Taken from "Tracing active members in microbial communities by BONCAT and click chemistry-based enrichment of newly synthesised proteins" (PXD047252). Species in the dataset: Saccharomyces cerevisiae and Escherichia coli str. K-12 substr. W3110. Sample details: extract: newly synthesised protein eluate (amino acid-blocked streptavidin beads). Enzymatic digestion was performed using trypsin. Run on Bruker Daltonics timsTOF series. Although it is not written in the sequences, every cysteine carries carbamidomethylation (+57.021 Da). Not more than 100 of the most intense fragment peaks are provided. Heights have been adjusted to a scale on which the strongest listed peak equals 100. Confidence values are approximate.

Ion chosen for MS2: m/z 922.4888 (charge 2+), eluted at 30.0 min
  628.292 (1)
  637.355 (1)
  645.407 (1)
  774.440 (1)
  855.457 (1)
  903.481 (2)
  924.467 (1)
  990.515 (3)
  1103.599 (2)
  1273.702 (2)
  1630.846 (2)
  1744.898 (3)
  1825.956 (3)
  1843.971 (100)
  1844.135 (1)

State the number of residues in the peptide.
It has 17 residues.

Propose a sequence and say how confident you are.
1) VNEDLGLLSEEKASAIR (99%)

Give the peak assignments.
y(6)+ 645.407, y(7)+ 774.440, y(8)+ 903.481, y(9)+ 990.515, y(10)+ 1103.599, y(12)+ 1273.702, y(12)++ 637.355, y(15)+ 1630.846, y(16)+ 1744.898, b(6)+ 628.292, b(9)-NH3+ 924.467, p+ 1843.971

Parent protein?
Fumarate hydratase class II (fumC, Q8X769, Escherichia coli), residues 58 to 74.

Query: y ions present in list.
y6, y7, y8, y9, y10, y12, y15 and y16.

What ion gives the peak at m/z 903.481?
m/z 903.481 corresponds to y(8)+, i.e. the last 8 residues (EEKASAIR), charge 1+.

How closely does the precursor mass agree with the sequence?
Error in ppm: -3.1 (calculated m/z 922.4916).